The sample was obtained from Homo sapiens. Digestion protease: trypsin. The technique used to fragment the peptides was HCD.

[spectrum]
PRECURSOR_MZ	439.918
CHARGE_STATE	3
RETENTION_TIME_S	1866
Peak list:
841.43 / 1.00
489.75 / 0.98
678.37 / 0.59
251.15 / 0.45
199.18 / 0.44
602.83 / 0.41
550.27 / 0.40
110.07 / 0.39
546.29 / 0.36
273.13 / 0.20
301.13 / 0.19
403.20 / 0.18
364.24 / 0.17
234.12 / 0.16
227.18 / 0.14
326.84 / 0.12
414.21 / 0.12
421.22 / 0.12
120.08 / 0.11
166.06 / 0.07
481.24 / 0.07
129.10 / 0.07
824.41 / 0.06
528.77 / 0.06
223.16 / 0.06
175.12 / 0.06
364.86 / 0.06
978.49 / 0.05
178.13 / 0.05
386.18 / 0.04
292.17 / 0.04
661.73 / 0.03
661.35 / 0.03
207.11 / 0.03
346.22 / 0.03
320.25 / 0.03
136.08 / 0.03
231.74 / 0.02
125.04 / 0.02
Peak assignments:
Imm-H	110.07
Imm-F	120.08
Imm-Y	136.08
y(1)	175.12
a(2)	199.18
internal LH-CO	223.16
b(2)	227.18
internal LH	251.15
internal HY-CO	273.13
internal YK	292.17
internal HY	301.13
y(7)+++	326.84
internal LLH	364.24
y(3)-NH3	386.18
y(3)	403.20
internal LHY	414.21
y(6)++	421.22
y(7)-NH3++	481.24
y(7)++	489.75
y(8)++	546.29
y(4)	550.27
y(9)++	602.83
y(5)-NH3	661.35
y(5)	678.37
y(6)-NH3	824.41
y(6)	841.43
y(7)	978.49
Ranked matches:
#1 ILLHYKFNNR: 99%
Formula: C62H96N18O14
Explained intensity: 92%
Bond coverage: 8 of 9
Source protein: Telomeric repeat-binding factor 1 (TERF1, P54274)
Residues: 406-415
Neutral mass: 1316.732 Da